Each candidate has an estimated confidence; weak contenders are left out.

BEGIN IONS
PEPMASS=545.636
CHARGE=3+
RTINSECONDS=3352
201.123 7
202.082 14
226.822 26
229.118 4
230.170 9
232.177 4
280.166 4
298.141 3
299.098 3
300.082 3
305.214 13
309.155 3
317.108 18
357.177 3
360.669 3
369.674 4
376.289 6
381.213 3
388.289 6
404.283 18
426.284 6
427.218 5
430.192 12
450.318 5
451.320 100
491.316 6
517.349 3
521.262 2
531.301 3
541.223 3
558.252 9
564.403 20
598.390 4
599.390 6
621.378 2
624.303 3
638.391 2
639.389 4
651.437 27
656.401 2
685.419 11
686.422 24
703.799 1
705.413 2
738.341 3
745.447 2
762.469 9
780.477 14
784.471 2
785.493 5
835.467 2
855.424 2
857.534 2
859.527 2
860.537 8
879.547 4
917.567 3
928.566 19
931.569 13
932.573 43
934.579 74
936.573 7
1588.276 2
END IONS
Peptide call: NSDIQPTVESLK[TMTpro], probability 0.99
Modified residues: a TMTpro tag on K12 | Chemical formula: C64[13C]7H120N16[15N]2O25 | Calculated monoisotopic mass: 1633.8848 Da | Bonds covered: 9 of 11
Explained peaks: y1 at 451.320, y2 at 564.403, y3 at 651.437, y4 at 780.477, y5 at 879.547, b2 at 202.082, b3 at 317.108, b4 at 430.192, b5 at 558.252, b8 at 855.424, y4-H2O at 762.469, b3-H2O at 299.098, b3-NH3 at 300.082, b5-NH3 at 541.223, b7-H2O at 738.341, int DIQ at 357.177, int PTVE at 427.218, whole tag at 305.214

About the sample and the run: Digestion: trypsin. Acquisition instrument: Orbitrap Fusion Lumos.